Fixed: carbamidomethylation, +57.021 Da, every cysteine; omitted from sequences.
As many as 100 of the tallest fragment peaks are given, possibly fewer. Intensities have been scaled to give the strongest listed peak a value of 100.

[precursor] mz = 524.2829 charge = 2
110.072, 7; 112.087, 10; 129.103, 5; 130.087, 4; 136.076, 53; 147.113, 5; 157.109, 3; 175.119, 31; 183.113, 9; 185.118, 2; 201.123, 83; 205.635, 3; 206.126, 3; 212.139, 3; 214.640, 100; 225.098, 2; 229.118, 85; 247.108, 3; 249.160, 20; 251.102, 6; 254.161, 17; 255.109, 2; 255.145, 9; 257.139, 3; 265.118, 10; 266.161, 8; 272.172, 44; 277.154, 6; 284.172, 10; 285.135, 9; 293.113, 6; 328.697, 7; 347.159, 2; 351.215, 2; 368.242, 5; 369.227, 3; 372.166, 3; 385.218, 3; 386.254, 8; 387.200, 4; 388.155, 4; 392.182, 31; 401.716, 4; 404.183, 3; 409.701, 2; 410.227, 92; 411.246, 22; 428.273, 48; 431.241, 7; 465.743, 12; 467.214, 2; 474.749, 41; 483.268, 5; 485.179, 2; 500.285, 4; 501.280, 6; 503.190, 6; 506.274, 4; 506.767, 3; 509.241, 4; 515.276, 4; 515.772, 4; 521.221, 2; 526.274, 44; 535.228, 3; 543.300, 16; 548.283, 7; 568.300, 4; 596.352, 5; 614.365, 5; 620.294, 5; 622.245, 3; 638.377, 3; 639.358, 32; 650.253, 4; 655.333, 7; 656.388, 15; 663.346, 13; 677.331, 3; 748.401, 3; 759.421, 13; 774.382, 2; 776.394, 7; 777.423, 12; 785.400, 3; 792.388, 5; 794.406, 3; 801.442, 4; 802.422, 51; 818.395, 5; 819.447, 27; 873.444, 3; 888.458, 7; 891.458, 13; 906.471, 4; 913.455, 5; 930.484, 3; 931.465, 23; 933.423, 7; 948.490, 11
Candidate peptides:
  VEYIDRPR - 0.99
Modifications: none; Calculated mass: 1046.5509 Da; Mass error: +0.3 ppm
Peak assignments:
y1: 175.119
y2: 272.172
y3: 428.273
y4: 543.300
y5: 656.388
y5++: 328.697
y6: 819.447
y6++: 410.227
y7: 948.490
y7++: 474.749
b2: 229.118
b3: 392.182
b5: 620.294
b6: 776.394
b7: 873.444
y1-H2O: 157.109
y2-H2O: 254.161
y2-NH3: 255.145
y3-NH3: 411.246
y4-NH3: 526.274
y5-H2O: 638.377
y5-NH3: 639.358
y6-H2O: 801.442
y6-NH3: 802.422
y6-NH3++: 401.716
y7-H2O: 930.484
y7-NH3: 931.465
y7-H2O++: 465.743
a2: 201.123
a6: 748.401
prec-H2O++: 515.276
prec-NH3++: 515.772
internal YI-CO: 249.160
internal EY-CO: 265.118
internal YI: 277.154
internal EY: 293.113
internal IDR: 385.218
internal EYID: 521.221
internal YIDR: 548.283
immonium R-NH3: 112.087
immonium Y: 136.076
Probable second peptide in the scan: IDYSHFHK, charge 2, m/z 523.76; its peaks: y1 147.113, y2 284.172, y3 431.241, y4 568.300, y5 655.333, y6 818.395, y7 933.423

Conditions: Spectra were acquired by HCD fragmentation. Material: synthetic peptides.